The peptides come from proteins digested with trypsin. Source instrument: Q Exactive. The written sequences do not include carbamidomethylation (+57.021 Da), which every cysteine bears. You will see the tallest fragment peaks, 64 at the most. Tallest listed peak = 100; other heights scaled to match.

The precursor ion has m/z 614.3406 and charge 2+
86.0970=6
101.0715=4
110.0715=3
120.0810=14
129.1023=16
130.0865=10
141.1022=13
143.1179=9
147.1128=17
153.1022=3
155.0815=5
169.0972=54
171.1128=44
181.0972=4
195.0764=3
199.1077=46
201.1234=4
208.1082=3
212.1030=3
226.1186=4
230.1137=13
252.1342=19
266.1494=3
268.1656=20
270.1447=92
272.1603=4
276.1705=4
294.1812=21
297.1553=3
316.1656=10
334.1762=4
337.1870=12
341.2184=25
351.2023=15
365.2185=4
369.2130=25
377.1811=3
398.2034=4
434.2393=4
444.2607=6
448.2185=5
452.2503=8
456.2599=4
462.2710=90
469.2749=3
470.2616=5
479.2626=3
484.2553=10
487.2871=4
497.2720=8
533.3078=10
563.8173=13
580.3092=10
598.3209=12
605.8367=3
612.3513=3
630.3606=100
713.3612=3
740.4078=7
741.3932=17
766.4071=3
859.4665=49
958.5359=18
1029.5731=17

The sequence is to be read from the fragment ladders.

Charge 2+ and m/z 614.3406 put the neutral mass of the precursor at 1226.667 Da.

The y series goes from the C-terminus, and its starting value is water plus a proton (19.018):
y1 147.1128: +128.0950 = K
y2 294.1812: +147.0684 = F
y3 365.2185: +71.0373 = A
y4 462.2710: +97.0525 = P
y5 533.3078: +71.0368 = A
y6 630.3606: +97.0528 = P
y8 859.4665: +229.1059 = perhaps Q + T (order unknown)
y9 958.5359: +99.0694 = V
y10 1029.5731: +71.0372 = A
What is left from the last y ion to MH+: 198.10 = perhaps P + T (order unknown)

From a start of one proton (1.007), the b ions read from the N-terminal end:
b2 199.1077: +198.1004 = perhaps P + T (order unknown)
b3 270.1447: +71.0370 = A
b4 369.2130: +99.0683 = V
b5 470.2616: +101.0486 = T
b6 598.3209: +128.0593 = Q
b8 766.4071: +168.0862 = perhaps A + P (order unknown)

These steps get as far as [198.1004 Da]AVTQPAPAFK, leaving the gaps open.

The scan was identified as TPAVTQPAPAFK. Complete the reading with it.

- TP: calculated 198.100, observed 198.1004
Peptide mass: 1226.666 Da (calculated).

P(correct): 0.99
Marked peaks:
imm. Q 101.0715
imm. F 120.0810
y(1)-H2O 129.1023
y(1)-NH3 130.0865
internal PA-CO 141.1022
y(1) 147.1128
internal PA 169.0972
a(2) 171.1128
b(2)-H2O 181.0972
b(2) 199.1077
internal VT 201.1234
internal TQ-H2O 212.1030
internal QP 226.1186
internal TQ 230.1137
b(3)-H2O 252.1342
internal PAP 266.1494
internal PAV 268.1656
b(3) 270.1447
internal AVT 272.1603
y(2)-H2O 276.1705
y(2) 294.1812
internal QPA 297.1553
internal PAF 316.1656
internal PAPA 337.1870
a(4) 341.2184
b(4)-H2O 351.2023
y(3) 365.2185
b(4) 369.2130
internal TQPA 398.2034
y(4)-H2O 444.2607
b(5)-H2O 452.2503
y(4) 462.2710
b(5) 470.2616
internal PAPAF 484.2553
internal PAVTQ 497.2720
y(5) 533.3078
y(11) 2+ 563.8173
b(6)-H2O 580.3092
b(6) 598.3209
y(6) 630.3606
y(7)-NH3 741.3932
b(8) 766.4071
y(8) 859.4665
y(9) 958.5359
y(10) 1029.5731